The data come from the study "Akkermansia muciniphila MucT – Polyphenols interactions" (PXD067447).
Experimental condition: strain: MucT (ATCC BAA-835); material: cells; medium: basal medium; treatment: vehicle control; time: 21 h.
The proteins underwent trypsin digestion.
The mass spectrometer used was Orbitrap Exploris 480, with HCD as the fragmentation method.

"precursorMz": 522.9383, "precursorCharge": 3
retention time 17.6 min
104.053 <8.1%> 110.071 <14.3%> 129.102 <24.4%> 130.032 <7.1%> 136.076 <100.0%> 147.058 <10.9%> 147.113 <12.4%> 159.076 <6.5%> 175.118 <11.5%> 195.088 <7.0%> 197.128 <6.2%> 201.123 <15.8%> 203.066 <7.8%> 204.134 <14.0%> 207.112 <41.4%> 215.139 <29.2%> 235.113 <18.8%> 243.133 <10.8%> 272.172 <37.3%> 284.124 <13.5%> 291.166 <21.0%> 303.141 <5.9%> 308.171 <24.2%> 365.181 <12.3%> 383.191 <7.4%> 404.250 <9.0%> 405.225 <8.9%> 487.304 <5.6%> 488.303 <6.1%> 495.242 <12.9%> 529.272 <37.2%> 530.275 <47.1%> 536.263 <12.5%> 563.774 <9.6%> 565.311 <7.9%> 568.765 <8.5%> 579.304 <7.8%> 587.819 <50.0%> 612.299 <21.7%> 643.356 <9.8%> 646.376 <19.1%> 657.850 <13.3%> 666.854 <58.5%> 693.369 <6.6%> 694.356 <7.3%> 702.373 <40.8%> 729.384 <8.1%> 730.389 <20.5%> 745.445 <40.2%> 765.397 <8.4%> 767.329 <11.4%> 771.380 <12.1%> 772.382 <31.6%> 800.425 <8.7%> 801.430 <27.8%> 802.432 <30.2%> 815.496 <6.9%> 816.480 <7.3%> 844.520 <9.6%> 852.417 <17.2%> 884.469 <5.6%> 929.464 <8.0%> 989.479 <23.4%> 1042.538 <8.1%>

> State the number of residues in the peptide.
Length: 15 residues.

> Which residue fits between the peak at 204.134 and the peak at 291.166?
The spacing of 87.032 matches serine (S), whose residue mass is 87.032.

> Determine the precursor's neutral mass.
That works out to 1565.793 Da: (m/z − 1.00728) × 3.

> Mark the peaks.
{"y1-H2O": 129.102, "imm. Y": 136.076, "y1": 147.113, "y2": 204.134, "a2": 207.112, "y3": 291.166, "y4": 404.250, "y11-NH3++": 579.304, "y11++": 587.819, "y13-H2O++": 657.850, "y13++": 666.854, "y14-H2O++": 693.369, "y14++": 702.373}

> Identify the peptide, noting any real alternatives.
YAGTPFRNNAALSGK (secure, 99%)

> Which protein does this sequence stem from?
Mg chelatase, subunit ChlI (Amuc_0788, B2UQ87), residues 428 to 442.

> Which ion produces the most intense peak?
The ion at m/z 136.076 is imm. Y, corresponding to the immonium ion of tyrosine.

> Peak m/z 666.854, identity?
At m/z 666.854 the ion is y13++, which denotes the last 13 residues (GTPFRNNAALSGK), charge 2+.

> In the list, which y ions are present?
y1, y2, y3, y4, y11, y13 and y14.